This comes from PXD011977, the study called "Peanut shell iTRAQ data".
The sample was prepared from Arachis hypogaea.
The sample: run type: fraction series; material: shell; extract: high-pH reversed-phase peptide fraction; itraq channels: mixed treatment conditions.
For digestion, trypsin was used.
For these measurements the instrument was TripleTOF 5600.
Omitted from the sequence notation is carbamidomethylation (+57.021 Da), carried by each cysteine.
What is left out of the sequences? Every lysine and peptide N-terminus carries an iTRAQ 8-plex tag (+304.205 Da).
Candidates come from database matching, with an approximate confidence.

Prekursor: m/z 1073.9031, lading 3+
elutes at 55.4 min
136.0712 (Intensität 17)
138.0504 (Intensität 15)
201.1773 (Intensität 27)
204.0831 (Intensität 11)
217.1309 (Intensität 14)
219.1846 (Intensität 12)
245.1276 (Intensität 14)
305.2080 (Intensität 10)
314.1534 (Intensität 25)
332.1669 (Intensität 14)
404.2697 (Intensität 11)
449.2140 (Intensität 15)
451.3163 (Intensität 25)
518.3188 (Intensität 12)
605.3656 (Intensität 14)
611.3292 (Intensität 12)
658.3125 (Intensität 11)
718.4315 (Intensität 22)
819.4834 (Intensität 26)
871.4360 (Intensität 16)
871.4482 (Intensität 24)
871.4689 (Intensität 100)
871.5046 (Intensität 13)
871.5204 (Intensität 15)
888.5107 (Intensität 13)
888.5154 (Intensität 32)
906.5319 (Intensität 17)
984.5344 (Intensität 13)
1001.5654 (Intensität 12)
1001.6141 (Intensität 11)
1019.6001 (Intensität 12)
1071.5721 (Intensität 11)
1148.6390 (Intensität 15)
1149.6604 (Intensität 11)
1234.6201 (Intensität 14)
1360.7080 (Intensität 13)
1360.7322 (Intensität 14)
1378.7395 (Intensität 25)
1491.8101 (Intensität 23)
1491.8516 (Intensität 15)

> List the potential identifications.
VNSLTSIETELPFSYYSLPYCK [0.99]

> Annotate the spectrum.
y4 871.47, b5 819.48, y1 451.32, b10 1378.74, b11 1491.81, b4 718.43, b6 906.53, b8 1148.64, internal-PF-CO 217.13, y7 1234.62, b10-H2O 1360.73, b3 605.37, internal-PF 245.13, b6-H2O 888.51, y5 984.53, b2 518.32, b7 1019.60, y6 1071.57

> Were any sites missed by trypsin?
None.

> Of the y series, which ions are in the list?
y1, y4, y5, y6 and y7.

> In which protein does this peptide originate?
Transmembrane 9 superfamily member (Ahy_A03g015095, A0A445DZP6), residues 114 to 135 (not unique: other genes encoding it, 3).

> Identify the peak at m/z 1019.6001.
Identity of m/z 1019.6001: b7 - the first 7 residues (VNSLTSI), charge 1+.